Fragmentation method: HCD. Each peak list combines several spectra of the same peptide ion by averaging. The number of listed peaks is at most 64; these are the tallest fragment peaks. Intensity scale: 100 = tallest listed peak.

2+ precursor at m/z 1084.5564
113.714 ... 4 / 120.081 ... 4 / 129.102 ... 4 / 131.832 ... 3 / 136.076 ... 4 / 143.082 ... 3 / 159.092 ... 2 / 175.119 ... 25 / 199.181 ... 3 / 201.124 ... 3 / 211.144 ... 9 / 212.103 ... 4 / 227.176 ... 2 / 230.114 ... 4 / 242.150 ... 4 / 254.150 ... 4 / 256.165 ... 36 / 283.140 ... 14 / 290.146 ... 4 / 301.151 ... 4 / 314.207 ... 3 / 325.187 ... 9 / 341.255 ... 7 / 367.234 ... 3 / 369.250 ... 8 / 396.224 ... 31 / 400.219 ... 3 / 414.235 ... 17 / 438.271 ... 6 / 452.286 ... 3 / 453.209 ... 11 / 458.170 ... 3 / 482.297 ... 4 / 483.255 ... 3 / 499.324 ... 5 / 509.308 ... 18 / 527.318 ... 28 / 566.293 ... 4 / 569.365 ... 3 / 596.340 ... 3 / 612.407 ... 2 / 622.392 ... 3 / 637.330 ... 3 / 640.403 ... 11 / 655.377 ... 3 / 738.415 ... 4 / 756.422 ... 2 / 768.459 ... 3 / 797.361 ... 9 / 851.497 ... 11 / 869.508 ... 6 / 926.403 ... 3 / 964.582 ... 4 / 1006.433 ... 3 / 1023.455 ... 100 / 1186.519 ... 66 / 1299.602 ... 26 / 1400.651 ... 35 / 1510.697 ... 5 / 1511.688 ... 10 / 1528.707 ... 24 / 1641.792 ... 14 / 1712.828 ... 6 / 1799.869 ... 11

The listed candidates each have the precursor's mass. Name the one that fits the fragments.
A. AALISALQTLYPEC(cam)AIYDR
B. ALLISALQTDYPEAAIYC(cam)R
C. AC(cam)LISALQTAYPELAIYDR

A, which is AALISALQTLYPEC(cam)AIYDR. b and y ions with a match: 22 for A, 2 for B and 5 for C.

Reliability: 99%
Ions assigned:
imm Y	136.076
b2	143.082
y1	175.119
internal-LI-28	199.181
internal-IS	201.124
internal-QT-18	212.103
internal-LI	227.176
internal-QT	230.114
internal-LQ	242.150
b3	256.165
y2	290.146
internal-LIS	314.207
a4	341.255
b4	369.250
internal-SALQ	400.219
internal-ALQT	414.235
b5-18	438.271
y3	453.209
internal-PEC(cam)A	458.170
a6	499.324
b6-18	509.308
b6	527.318
y4	566.293
a7	612.407
b7-18	622.392
y5	637.330
b7	640.403
b8	768.459
y6	797.361
b9-18	851.497
b9	869.508
y7	926.403
b10-18	964.582
y8-17	1006.433
y8	1023.455
y9	1186.519
y10	1299.602
y11	1400.651
y12-18	1510.697
y12-17	1511.688
y12	1528.707
y13	1641.792
y14	1712.828
y15	1799.869